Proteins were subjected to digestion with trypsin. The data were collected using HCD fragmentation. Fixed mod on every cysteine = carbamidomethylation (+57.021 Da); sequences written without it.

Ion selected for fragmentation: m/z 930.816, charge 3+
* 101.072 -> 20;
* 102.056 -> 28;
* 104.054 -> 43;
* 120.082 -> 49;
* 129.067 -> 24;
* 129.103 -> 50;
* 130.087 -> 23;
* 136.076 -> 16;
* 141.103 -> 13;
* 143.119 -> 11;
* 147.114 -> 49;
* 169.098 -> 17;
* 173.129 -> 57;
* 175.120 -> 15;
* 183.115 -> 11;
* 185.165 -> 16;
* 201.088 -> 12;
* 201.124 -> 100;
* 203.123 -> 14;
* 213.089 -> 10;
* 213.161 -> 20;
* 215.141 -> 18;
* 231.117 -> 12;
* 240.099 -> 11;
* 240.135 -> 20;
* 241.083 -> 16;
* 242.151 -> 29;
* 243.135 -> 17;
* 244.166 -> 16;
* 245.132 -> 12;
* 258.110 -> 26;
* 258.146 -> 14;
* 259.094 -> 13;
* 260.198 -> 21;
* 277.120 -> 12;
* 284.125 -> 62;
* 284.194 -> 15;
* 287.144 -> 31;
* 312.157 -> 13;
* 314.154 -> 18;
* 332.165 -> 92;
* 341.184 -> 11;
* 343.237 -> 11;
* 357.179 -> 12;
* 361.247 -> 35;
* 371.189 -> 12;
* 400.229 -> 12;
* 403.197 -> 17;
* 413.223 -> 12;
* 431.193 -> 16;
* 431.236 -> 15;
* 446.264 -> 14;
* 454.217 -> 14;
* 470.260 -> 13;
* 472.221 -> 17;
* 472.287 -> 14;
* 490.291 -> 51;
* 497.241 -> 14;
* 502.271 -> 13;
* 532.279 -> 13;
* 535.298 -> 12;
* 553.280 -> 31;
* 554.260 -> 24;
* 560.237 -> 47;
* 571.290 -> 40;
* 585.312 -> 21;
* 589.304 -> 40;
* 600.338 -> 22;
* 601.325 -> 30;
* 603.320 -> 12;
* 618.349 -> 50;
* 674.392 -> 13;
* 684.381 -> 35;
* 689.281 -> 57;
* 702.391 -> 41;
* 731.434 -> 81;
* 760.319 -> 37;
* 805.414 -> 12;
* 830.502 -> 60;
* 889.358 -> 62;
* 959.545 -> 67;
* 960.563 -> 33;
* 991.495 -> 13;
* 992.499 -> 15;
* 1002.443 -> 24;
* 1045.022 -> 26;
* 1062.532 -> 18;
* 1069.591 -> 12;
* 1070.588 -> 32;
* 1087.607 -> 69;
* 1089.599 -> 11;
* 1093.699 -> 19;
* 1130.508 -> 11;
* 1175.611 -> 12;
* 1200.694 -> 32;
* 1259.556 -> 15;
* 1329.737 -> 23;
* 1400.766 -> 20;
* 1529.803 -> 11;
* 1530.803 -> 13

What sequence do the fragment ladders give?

Precursor: m/z 930.816; charge: 3+; neutral mass: 2789.426 Da.

y series read C-terminus first; origin at water plus a proton (19.018):
y1 147.114: +128.096 = K
y2 260.198: +113.084 = L/I
y3 361.247: +101.049 = T
y4 490.291: +129.044 = E
y5 618.349: +128.058 = Q
y6 731.434: +113.085 = L/I
y7 830.502: +99.068 = V
y8 959.545: +129.043 = E
y9 1087.607: +128.062 = Q
y10 1200.694: +113.087 = L/I
y11 1329.737: +129.043 = E
y12 1400.766: +71.029 = A
y13 1529.803: +129.037 = E
From the end of the y ladder to the whole peptide (MH+): 1260.63 = an unresolved gap

b ions: N-terminus first, starting mass one proton (1.007):
b2 201.124: +200.117 = a gap consistent with L/I + S, or T + V
b3 332.165: +131.041 = M
b4 431.236: +99.071 = V
b5 532.279: +101.043 = T
b6 589.304: +57.025 = G
b7 702.391: +113.087 = L/I

Joining the ladders at b 702.391 and y 1529.803: 559.25 = an unresolved gap

These steps get as far as [200.117 Da]MVTGL[559.25 Da]EAELQEVLQETLK, leaving the gaps open. L stands for leucine or isoleucine, which have the same mass.

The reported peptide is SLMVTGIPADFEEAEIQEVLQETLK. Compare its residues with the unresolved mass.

The gap of 200.117 is SL, calculated 200.116.
The gap of 559.25 is PADFE, calculated 559.228.
Calculated mass 2789.404 Da; observed 2789.426 Da.

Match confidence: 99%
Interpreted peaks: 101.072: imm Q | 102.056: imm E | 104.054: imm M | 120.082: imm F | 129.103: y(1)-H2O+ | 130.087: y(1)-NH3+ | 141.103: int PA-CO | 147.114: y(1)+ | 169.098: int PA | 173.129: a(2)+ | 183.115: b(2)-H2O+ | 185.165: int VL-CO | 201.088: int EA | 201.124: b(2)+ | 203.123: int MV-CO | 213.161: int VL | 215.141: int TL | 231.117: int MV | 240.099: int QE-H2O | 240.135: int VTG-H2O | 241.083: int EE-H2O | 242.151: int IQ | 243.135: int EI | 245.132: int LM | 258.110: int QE | 258.146: int VTG | 259.094: int EE | 260.198: y(2)+ | 277.120: int FE | 284.125: int PAD | 314.154: b(3)-H2O+ | 332.165: b(3)+ | 343.237: y(3)-H2O+ | 357.179: int QEV | 361.247: y(3)+ | 413.223: b(4)-H2O+ | 431.193: int PADF | 431.236: b(4)+ | 470.260: int IQEV | 490.291: y(4)+ | 532.279: b(5)+ | 535.298: y(9)-H2O++ | 560.237: int PADFE | 571.290: b(6)-H2O+ | 589.304: b(6)+ | 600.338: y(5)-H2O+ | 601.325: y(5)-NH3+ | 618.349: y(5)+ | 674.392: a(7)+ | 684.381: b(7)-H2O+ | 689.281: int PADFEE | 702.391: b(7)+ | 731.434: y(6)+ | 830.502: y(7)+ | 959.545: y(8)+ | 1045.022: y(18)++ | 1069.591: y(9)-H2O+ | 1070.588: y(9)-NH3+ | 1087.607: y(9)+ | 1200.694: y(10)+ | 1329.737: y(11)+ | 1400.766: y(12)+ | 1529.803: y(13)+ | 1530.803: y(13)+ isotope